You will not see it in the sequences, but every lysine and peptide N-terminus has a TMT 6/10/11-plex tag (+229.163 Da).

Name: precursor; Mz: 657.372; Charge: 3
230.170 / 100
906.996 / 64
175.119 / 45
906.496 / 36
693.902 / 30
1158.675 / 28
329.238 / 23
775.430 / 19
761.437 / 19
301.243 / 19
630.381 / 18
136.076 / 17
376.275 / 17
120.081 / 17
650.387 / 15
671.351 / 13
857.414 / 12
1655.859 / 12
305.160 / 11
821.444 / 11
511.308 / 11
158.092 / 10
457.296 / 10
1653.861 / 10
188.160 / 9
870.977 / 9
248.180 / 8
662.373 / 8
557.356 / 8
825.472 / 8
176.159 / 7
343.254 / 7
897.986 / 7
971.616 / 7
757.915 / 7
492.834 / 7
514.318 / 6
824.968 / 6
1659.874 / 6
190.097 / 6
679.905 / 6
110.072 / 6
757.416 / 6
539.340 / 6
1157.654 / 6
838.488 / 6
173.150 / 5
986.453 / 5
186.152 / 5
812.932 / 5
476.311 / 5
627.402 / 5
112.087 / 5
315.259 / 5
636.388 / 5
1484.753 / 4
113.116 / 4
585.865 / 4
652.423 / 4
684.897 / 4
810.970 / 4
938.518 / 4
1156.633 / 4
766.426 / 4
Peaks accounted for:
y1 +R: 175.119
y5: 671.351
y7 +GE: 857.414
y8 +E: 986.453
y11^2 +GLK: 757.416
y12^2 +Q: 821.444
b1 +V: 329.238
b2 +Q: 457.296
b3 +G: 514.318
b4 +L: 627.402
b5^2 +K: 492.834
b6^2 +E: 557.356
b7^2 +G: 585.865
b8^2 +E: 650.387
b9^2 +S: 693.902
b10^2 +Y: 775.430
b11^2 +V: 824.968
y1-NH3: 158.092
y2-NH3: 305.160
y12-NH3^2: 812.932
b9-H2O^2: 684.897
b10-H2O^2: 766.426
a1: 301.243
imm(R-NH3): 112.087
imm(F): 120.081
imm(Y): 136.076
tag ion: 230.170
y11^2+i: 757.915
b11^2+i: 825.472
Assignment: VQGLKEGESYVFR (prob. 0.99)
Calculated monoisotopic mass: 1969.1039 Da
Matched intensity: 54%
Bond coverage: 12 of 12
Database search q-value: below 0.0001
Organism: Equus caballus
Precursor neutral mass: 1969.094 Da

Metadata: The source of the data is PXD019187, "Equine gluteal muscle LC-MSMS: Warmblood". The sample was obtained from Equus caballus. Sample details: strain: Warmblood; material: gluteus medius muscle; mixed groups: myofibrillar myopathy and control horses in one TMT10 set; extract: RIPA buffer protein extract, tryptic peptides. The enzyme used for digestion was trypsin. MS used: Q Exactive HF.